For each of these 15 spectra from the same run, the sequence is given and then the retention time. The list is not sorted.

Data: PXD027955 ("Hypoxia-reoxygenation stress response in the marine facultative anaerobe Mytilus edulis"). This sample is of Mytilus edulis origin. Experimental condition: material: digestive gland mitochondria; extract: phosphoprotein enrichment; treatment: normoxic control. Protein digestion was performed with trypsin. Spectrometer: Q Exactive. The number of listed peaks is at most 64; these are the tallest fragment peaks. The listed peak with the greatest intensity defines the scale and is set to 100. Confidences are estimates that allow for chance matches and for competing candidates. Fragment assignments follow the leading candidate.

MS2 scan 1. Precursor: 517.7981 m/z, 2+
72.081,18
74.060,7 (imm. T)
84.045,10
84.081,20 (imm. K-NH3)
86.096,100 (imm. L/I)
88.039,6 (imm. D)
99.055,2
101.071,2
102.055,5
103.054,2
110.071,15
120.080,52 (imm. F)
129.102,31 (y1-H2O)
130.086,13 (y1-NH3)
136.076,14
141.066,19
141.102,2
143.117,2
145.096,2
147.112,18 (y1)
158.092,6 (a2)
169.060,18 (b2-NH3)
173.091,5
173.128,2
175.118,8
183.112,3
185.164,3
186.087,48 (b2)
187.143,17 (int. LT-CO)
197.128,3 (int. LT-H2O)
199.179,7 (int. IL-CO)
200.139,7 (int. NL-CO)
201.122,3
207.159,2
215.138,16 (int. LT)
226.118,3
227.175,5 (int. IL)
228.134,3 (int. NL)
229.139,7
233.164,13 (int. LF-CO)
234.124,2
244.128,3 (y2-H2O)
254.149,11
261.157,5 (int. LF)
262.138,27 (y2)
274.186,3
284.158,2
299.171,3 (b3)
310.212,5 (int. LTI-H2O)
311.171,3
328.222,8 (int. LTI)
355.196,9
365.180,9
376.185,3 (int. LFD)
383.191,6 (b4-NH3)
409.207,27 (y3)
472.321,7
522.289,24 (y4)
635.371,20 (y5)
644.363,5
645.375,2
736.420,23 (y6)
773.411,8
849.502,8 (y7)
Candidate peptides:
#1 ANLTILFDK | 0.99
tR = 94.4 min

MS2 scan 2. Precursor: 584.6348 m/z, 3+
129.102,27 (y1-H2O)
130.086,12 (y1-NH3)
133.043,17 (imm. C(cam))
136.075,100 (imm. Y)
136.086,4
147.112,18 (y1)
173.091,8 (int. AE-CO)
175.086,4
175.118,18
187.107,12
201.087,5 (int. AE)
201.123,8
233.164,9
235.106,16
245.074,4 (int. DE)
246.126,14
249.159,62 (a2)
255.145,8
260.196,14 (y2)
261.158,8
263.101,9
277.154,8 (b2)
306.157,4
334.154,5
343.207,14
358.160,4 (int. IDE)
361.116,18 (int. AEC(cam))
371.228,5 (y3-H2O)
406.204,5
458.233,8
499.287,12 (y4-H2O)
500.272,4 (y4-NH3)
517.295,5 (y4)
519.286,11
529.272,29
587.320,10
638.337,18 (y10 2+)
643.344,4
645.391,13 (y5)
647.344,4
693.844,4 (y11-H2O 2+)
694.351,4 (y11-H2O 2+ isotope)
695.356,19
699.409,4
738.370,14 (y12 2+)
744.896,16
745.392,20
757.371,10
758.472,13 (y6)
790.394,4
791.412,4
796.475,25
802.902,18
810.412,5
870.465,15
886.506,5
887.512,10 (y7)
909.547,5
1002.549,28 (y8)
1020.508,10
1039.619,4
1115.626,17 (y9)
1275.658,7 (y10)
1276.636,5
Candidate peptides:
#1 YIAEC(cam)IDEIKQELK | 0.99
tR = 103.0 min

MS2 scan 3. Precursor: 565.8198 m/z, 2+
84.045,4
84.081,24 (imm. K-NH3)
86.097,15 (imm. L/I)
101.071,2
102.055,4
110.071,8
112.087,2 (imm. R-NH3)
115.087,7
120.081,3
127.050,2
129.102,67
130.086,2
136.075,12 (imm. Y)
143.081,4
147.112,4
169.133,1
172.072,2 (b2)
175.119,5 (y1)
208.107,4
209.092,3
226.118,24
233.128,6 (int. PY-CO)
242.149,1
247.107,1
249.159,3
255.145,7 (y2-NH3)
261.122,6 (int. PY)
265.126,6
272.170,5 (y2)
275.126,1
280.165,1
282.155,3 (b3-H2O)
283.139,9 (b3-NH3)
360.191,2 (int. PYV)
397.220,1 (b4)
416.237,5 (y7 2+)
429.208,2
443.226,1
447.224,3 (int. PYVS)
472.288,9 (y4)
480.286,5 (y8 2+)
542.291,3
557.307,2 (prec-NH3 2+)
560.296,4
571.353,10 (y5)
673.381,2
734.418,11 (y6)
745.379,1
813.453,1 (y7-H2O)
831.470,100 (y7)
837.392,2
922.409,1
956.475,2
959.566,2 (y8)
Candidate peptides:
#1 GNKPYVSLPR | 0.99
tR = 38.1 min

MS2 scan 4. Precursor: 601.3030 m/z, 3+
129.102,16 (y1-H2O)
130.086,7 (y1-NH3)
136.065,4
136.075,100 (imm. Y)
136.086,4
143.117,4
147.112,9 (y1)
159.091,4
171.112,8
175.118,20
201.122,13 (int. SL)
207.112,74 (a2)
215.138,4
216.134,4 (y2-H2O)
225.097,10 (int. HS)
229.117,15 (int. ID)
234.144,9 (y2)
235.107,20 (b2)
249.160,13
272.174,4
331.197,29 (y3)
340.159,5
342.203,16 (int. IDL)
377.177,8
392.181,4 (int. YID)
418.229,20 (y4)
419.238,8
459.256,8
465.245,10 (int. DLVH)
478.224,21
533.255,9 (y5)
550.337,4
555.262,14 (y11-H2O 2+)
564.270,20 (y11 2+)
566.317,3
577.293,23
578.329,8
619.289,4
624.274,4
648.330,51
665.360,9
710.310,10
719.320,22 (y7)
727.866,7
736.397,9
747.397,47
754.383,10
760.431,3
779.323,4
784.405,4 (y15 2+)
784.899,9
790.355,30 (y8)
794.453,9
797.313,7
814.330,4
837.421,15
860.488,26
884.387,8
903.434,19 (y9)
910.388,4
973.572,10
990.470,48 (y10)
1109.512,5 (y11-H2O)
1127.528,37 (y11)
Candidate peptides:
#1 AYIDLVHSLAGEDSPSK | 0.99
Looks chimeric with: NLHGDSPYLIM(ox)FGPDIC(cam)GPGTK/4 at m/z 602.04, with 459.256: y5, 619.289: y6, 624.274: b6, 884.387: b8
tR = 103.3 min

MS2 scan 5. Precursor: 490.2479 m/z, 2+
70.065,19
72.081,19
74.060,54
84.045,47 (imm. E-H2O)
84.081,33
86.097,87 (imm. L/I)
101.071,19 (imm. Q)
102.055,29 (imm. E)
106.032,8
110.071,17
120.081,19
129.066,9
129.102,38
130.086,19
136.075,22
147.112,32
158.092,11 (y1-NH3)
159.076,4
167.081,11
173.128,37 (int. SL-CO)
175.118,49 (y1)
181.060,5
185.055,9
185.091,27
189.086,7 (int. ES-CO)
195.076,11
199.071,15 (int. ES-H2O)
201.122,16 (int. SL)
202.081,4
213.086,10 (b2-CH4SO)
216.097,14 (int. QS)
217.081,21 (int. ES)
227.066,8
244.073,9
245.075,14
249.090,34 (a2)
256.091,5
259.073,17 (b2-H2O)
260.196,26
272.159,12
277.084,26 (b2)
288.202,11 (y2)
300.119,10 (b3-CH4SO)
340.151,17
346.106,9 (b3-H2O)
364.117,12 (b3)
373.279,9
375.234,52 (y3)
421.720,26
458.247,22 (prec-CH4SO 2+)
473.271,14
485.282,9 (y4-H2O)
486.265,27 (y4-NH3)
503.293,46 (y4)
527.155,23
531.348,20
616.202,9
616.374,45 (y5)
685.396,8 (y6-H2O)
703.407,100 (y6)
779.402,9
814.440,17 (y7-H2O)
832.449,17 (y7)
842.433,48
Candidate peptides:
#1 M(ox)ESLQSIR | 0.99
tR = 37.8 min

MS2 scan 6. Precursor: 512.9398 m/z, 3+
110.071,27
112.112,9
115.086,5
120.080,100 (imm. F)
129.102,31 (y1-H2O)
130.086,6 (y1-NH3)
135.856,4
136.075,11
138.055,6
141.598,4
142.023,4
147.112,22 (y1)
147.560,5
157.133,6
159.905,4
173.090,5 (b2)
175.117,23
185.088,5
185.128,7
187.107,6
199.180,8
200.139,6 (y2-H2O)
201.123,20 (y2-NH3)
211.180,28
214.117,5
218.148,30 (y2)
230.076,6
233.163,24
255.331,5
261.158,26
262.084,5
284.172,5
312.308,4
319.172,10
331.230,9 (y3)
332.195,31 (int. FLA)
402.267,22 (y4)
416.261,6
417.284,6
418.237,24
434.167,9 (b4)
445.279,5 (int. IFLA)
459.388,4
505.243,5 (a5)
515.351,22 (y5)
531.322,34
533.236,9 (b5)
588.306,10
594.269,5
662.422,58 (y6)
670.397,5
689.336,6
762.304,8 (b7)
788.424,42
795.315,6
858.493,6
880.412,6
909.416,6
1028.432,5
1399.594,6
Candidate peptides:
#1 TAM(ox)NVNDIFLAIAK | 0.99
tR = 114.2 min

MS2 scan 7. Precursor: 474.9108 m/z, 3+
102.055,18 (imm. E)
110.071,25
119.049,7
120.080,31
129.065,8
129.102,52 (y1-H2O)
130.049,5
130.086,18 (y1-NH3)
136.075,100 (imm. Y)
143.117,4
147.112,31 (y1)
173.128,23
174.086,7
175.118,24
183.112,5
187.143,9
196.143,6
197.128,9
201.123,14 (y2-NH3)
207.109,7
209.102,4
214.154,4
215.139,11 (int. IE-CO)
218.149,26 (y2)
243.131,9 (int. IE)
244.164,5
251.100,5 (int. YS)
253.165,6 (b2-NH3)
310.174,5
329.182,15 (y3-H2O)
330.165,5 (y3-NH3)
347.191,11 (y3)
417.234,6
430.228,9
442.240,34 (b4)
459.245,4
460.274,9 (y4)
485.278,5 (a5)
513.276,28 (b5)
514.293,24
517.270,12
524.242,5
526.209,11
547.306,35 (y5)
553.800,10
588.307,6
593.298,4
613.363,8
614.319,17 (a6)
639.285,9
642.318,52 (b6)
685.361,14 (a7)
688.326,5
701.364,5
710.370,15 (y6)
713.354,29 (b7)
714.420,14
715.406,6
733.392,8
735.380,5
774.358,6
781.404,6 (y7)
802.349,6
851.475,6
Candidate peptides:
#1 LRGDAEAYSIEAK | 0.99
tR = 46.9 min

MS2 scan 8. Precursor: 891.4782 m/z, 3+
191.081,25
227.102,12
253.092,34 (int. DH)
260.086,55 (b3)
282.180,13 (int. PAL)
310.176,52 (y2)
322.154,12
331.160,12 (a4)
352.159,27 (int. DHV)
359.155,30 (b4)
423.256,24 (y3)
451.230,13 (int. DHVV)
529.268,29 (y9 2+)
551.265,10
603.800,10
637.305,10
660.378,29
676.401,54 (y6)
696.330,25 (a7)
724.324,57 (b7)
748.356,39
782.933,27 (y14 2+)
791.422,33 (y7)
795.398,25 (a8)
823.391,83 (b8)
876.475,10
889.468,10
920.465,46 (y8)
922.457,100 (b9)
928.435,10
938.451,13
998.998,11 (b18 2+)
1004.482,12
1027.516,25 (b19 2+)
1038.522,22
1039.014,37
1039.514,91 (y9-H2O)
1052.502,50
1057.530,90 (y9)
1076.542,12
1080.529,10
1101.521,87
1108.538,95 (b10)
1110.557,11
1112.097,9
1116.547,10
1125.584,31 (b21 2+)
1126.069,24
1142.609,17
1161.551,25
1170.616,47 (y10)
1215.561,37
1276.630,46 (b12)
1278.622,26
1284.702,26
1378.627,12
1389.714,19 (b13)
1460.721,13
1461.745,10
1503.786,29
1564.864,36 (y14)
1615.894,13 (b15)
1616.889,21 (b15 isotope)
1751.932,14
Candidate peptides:
#1 SGDVIDHVVWPALLLHEDGPVLYK | 0.99
tR = 136.4 min

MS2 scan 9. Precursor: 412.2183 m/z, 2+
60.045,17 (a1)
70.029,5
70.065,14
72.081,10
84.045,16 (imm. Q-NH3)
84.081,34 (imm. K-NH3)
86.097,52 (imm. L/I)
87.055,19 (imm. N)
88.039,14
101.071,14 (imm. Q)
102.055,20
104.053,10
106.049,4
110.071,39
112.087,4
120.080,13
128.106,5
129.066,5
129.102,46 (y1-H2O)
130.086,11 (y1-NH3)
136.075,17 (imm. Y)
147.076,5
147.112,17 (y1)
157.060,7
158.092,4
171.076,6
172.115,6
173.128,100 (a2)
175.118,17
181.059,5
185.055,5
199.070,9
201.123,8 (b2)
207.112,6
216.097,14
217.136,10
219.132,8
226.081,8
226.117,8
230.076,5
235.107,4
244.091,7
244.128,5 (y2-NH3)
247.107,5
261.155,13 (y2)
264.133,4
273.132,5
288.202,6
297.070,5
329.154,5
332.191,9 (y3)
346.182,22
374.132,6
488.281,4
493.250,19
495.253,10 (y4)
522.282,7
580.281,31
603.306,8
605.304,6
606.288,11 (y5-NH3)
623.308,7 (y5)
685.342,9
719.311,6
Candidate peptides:
#1 SIQYANK | 0.99
tR = 16.3 min

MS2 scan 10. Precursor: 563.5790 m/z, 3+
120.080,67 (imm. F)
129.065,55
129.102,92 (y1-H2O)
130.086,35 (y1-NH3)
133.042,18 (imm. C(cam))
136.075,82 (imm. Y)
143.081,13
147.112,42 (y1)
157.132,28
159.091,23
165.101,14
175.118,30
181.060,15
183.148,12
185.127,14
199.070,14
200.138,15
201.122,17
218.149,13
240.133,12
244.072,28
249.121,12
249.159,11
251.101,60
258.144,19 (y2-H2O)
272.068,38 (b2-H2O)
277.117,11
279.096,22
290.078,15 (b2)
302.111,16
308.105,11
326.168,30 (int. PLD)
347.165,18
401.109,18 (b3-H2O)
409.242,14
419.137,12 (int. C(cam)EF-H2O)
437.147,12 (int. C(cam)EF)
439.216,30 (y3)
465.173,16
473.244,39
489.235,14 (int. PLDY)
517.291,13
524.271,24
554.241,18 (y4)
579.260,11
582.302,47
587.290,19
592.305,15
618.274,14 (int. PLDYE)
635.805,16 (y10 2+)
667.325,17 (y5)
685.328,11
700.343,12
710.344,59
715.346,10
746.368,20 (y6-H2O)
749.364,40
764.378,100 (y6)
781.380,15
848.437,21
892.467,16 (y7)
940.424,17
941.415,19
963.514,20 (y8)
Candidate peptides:
#1 EC(cam)EFC(cam)AKPLDYEK | 0.99
tR = 67.6 min

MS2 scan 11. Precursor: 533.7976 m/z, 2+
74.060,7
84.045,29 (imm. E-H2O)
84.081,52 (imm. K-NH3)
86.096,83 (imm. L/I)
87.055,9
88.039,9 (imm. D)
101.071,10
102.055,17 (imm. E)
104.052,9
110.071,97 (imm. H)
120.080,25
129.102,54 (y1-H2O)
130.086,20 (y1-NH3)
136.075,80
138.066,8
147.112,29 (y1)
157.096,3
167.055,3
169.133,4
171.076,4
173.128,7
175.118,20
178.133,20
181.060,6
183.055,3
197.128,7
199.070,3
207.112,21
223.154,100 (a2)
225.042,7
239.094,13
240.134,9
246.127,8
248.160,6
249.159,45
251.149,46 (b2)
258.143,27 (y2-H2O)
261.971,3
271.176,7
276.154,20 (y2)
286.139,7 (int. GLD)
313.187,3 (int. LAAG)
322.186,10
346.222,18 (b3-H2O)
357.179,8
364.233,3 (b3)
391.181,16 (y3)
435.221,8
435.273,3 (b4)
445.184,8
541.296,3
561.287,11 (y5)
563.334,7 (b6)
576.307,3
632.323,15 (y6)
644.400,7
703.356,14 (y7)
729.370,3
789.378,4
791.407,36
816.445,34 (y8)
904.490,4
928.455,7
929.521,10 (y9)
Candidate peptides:
#1 HILAAGLDEK | 0.99
tR = 45.5 min

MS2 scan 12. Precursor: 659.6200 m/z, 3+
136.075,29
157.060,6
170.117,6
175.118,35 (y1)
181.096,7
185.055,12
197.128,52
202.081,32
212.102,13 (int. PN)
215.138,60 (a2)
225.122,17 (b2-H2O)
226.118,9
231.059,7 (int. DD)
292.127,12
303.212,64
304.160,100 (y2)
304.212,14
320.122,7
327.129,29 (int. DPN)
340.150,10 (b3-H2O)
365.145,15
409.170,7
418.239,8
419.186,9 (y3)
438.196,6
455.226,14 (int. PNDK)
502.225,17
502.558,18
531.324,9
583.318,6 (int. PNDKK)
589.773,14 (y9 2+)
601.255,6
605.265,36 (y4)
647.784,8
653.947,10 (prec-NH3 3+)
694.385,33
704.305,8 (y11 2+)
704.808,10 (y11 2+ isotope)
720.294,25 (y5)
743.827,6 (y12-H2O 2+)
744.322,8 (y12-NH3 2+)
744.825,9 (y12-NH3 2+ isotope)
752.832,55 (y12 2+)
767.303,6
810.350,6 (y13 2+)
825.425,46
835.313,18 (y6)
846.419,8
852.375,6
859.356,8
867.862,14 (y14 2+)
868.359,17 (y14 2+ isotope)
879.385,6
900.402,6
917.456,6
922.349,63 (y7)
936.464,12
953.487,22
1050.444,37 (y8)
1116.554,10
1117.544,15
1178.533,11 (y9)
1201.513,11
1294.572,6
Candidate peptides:
#1 EIDDPNDKKSDDWDER | 0.99
Looks chimeric with: SNYQMYIDKR/2 at m/z 659.32, with 202.081: b2, 303.212: y2, 365.145: b3, 418.239: y3, 531.324: y4, 694.385: y5, 825.425: y6, 953.487: y7
tR = 47.8 min

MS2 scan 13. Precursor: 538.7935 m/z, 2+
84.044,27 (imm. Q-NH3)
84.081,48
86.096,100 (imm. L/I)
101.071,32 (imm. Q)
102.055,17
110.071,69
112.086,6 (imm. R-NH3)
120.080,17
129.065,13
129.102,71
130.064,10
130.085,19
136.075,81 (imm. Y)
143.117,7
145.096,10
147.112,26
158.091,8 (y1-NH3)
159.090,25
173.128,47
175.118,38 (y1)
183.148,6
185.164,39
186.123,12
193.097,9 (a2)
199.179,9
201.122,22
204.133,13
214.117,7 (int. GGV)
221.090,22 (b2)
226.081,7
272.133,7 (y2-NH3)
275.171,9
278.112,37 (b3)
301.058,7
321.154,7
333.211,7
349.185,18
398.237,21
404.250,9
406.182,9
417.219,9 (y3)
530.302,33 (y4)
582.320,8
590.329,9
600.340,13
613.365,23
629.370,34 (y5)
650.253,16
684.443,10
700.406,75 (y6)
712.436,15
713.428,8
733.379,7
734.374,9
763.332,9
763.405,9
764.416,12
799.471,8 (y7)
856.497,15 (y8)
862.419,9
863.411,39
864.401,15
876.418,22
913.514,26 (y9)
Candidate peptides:
#1 YGGVAVLQNR | 0.99
tR = 54.8 min

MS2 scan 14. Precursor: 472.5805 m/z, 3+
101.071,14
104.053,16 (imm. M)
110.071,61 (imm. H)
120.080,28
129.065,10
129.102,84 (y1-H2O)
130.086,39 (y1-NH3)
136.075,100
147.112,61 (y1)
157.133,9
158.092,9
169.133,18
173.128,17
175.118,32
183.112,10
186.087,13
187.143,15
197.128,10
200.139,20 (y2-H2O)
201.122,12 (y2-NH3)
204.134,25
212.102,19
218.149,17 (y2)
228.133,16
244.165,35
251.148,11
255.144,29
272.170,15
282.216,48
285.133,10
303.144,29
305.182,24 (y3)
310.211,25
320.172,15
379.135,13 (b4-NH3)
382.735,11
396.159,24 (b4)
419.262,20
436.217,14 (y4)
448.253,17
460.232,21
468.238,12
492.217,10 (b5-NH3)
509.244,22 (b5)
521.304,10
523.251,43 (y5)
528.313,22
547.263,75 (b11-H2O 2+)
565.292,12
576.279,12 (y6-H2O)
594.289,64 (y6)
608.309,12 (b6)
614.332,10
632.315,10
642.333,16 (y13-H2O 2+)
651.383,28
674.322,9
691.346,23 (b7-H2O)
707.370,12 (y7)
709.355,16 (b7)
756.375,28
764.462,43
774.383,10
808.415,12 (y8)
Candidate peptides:
#1 NSGHIVTIASMSAK | 0.99
tR = 45.9 min

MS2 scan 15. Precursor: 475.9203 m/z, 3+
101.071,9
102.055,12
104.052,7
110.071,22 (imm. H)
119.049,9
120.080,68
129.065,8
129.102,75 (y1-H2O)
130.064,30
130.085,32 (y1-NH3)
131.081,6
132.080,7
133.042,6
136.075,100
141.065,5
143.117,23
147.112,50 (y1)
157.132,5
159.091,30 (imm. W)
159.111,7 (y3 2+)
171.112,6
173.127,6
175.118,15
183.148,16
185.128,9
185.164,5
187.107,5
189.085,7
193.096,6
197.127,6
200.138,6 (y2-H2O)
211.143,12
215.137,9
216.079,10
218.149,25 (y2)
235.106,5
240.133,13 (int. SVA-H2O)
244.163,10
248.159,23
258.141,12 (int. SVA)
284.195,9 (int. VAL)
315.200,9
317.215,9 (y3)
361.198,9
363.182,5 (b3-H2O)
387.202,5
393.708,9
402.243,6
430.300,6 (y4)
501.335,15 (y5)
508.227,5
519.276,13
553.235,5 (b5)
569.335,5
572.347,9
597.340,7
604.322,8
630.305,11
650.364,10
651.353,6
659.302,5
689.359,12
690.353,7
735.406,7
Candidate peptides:
#1 KDHGDWSVALVAK | 0.99
tR = 61.2 min